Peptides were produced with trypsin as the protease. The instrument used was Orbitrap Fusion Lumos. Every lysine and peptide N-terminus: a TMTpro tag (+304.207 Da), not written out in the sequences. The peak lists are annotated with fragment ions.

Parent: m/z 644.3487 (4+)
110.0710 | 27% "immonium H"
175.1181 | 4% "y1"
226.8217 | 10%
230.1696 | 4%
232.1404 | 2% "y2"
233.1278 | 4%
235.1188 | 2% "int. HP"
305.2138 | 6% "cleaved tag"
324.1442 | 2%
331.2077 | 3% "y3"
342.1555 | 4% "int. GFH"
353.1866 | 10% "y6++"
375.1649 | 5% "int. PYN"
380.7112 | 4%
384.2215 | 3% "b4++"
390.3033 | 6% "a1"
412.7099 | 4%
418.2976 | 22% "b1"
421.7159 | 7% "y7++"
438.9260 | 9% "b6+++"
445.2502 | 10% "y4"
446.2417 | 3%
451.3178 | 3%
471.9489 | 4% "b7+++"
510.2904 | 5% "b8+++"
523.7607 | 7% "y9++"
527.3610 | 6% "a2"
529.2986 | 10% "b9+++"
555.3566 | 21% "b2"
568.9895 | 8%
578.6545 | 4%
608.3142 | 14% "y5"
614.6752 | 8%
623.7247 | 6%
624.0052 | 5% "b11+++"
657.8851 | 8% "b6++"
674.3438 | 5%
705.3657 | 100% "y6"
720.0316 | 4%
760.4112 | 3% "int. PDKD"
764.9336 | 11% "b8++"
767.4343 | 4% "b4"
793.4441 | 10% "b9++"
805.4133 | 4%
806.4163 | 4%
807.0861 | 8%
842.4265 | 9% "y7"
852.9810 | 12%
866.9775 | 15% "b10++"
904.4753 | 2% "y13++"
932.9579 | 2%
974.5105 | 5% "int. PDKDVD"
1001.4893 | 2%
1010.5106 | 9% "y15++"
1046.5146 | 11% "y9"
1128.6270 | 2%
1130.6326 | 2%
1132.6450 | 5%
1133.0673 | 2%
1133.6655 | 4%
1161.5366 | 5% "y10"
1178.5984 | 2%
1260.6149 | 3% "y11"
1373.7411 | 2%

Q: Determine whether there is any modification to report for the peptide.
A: No modifications to list.

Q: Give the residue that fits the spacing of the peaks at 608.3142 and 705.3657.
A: For a gap of 97.0515, the match is proline (P), with residue mass 97.0528.

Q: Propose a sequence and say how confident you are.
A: IHPDKDVDGFHPYNVGR
Probability: 99%

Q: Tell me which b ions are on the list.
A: b1, b2, b4, b6, b7, b8, b9, b10 and b11.